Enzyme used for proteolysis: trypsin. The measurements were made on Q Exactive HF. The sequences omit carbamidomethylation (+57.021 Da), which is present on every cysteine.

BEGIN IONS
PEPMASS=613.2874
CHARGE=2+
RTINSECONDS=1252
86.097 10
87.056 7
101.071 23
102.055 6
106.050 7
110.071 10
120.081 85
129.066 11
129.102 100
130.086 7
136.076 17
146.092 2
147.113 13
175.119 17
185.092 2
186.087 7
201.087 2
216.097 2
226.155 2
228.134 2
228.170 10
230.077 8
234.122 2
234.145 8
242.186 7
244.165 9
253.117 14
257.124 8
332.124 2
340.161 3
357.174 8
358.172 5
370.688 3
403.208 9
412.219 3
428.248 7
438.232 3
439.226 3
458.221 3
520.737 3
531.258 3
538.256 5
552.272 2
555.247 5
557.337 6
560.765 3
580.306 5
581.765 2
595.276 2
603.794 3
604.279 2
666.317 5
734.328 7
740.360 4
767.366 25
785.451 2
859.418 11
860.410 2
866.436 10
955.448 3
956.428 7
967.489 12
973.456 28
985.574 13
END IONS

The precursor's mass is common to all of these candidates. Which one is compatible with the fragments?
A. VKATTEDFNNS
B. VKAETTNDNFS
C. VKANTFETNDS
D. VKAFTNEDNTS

Answer: B (VKAETTNDNFS). b and y ion matches: 3 for A, 7 for B, 3 for C and 3 for D.

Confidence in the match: 0.99
Peak assignments: {"120.081": "imm. F", "973.456": "b9+", "253.117": "y2+", "859.418": "b8+", "228.170": "b2+", "106.050": "y1+", "87.056": "imm. N", "428.248": "b4+", "956.428": "b9-NH3+", "102.055": "imm. E", "560.765": "b10++", "955.448": "b9-H2O+", "604.279": "p-H2O++"}
Likely interfering peptide: AGQTVTNNGFSK, charge 2, m/z 612.30; its peaks: b2+ 129.066, y1+ 147.113, y2+ 234.145, b3+ 257.124, b4+ 358.172, y4+ 438.232, y5+ 552.272, y6+ 666.317, y7+ 767.366, y8+ 866.436